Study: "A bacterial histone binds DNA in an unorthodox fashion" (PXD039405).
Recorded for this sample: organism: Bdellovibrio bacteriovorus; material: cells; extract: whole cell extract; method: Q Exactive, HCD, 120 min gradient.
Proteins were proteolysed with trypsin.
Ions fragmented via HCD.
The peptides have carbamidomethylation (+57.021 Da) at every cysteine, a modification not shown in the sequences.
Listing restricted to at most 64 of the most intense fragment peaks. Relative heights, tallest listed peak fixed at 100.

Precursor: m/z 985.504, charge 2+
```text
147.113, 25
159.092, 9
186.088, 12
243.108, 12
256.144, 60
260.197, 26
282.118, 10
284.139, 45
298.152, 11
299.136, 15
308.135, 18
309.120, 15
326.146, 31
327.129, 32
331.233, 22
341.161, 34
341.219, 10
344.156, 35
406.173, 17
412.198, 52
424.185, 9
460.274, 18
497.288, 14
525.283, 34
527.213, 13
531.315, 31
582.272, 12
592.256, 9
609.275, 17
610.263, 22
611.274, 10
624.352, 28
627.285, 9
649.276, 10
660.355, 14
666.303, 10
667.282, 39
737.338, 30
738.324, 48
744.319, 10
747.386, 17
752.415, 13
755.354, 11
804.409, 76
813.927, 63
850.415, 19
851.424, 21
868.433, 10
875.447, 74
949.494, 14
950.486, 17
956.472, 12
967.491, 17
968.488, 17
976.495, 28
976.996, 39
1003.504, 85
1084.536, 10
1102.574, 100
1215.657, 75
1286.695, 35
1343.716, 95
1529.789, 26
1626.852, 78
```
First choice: QGGTPWGALVQAGSEAEALK
P(correct): 99%
Alternative assignments: none found
PTMs: none; Chemical formula: C86H136N24O29; Calculated mass: 1968.9905 Da; From protein: Carbamoyl phosphate synthase small chain (carA, Q6MPJ7); Residues: 117-136; Protein's organism: Bdellovibrio bacteriovorus; Neutral mass: 1968.993 Da
Peak labels:
```text
147.113, 25 [y1]
159.092, 9 [immonium W]
186.088, 12 [b2]
243.108, 12 [b3]
256.144, 60 [internal-PW-CO]
260.197, 26 [y2]
282.118, 10 [unassigned]
284.139, 45 [internal-PW]
298.152, 11 [unassigned]
299.136, 15 [unassigned]
308.135, 18 [unassigned]
309.120, 15 [unassigned]
326.146, 31 [b4-H2O]
327.129, 32 [b4-NH3]
331.233, 22 [y3]
341.161, 34 [internal-PWG]
341.219, 10 [internal-LVQ]
344.156, 35 [b4]
406.173, 17 [unassigned]
412.198, 52 [internal-PWGA]
424.185, 9 [b5-NH3]
460.274, 18 [y4]
497.288, 14 [unassigned]
525.283, 34 [internal-PWGAL]
527.213, 13 [unassigned]
531.315, 31 [y5]
582.272, 12 [unassigned]
592.256, 9 [unassigned]
609.275, 17 [b6-H2O]
610.263, 22 [b6-NH3]
611.274, 10 [unassigned]
624.352, 28 [internal-PWGALV]
627.285, 9 [b6]
649.276, 10 [unassigned]
660.355, 14 [y6]
666.303, 10 [b7-H2O]
667.282, 39 [b7-NH3]
737.338, 30 [b8-H2O]
738.324, 48 [b8-NH3]
744.319, 10 [unassigned]
747.386, 17 [y7]
752.415, 13 [unassigned]
755.354, 11 [unassigned]
804.409, 76 [y8]
813.927, 63 [y16++]
850.415, 19 [b9-H2O]
851.424, 21 [unassigned]
868.433, 10 [b9]
875.447, 74 [y9]
949.494, 14 [b10-H2O]
950.486, 17 [unassigned]
956.472, 12 [unassigned]
967.491, 17 [b10]
968.488, 17 [b10 isotope]
976.495, 28 [precursor-H2O++]
976.996, 39 [precursor-NH3++]
1003.504, 85 [y10]
1084.536, 10 [unassigned]
1102.574, 100 [y11]
1215.657, 75 [y12]
1286.695, 35 [y13]
1343.716, 95 [y14]
1529.789, 26 [y15]
1626.852, 78 [y16]
```